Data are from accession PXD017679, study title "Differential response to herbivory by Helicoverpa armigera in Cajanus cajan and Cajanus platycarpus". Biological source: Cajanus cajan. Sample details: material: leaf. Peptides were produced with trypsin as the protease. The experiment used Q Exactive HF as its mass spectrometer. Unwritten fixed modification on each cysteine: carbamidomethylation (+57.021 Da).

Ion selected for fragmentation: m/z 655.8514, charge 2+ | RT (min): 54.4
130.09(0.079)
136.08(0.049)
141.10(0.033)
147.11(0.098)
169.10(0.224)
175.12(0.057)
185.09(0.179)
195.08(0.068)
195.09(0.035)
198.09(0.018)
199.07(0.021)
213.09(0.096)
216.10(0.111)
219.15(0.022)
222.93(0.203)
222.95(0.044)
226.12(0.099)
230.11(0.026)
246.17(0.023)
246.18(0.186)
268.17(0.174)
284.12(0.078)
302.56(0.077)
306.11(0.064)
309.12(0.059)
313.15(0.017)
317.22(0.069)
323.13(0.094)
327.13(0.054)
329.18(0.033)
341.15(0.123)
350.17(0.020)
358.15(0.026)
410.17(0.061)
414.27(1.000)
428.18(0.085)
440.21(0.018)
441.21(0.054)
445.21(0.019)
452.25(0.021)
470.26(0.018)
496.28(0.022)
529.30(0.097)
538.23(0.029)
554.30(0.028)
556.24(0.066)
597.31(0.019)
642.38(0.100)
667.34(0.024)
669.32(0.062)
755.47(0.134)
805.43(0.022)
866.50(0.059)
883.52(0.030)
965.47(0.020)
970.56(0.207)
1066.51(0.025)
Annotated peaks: 130.09 y1-17 | 141.10 internal PA-28 | 147.11 y1 | 169.10 internal PA | 185.09 a2 | 195.08 b2-18 | 198.09 internal QS-18 | 213.09 b2 | 216.10 internal QS | 226.12 internal PQ | 246.18 y2 | 268.17 internal PAV | 284.12 internal DPA | 313.15 a3 | 317.22 y3 | 323.13 b3-18 | 329.18 internal SQL | 341.15 b3 | 410.17 b4-18 | 414.27 y4 | 428.18 b4 | 441.21 internal PQSQ | 470.26 internal QLID | 529.30 y5 | 538.23 b5-18 | 556.24 b5 | 642.38 y6 | 669.32 b6 | 755.47 y7 | 866.50 y8-17 | 883.52 y8 | 970.56 y9
Candidate peptides:
* DPQSQLIDPAVK: 0.99
Mass error: +0.4 ppm; Share of listed intensity explained: 79%; Protein match: Dihydroflavonol-4-reductase (KK1_043418, A0A151QZ54); Taxon: Cajanus cajan; Residues whose order the peaks leave open: D1-P2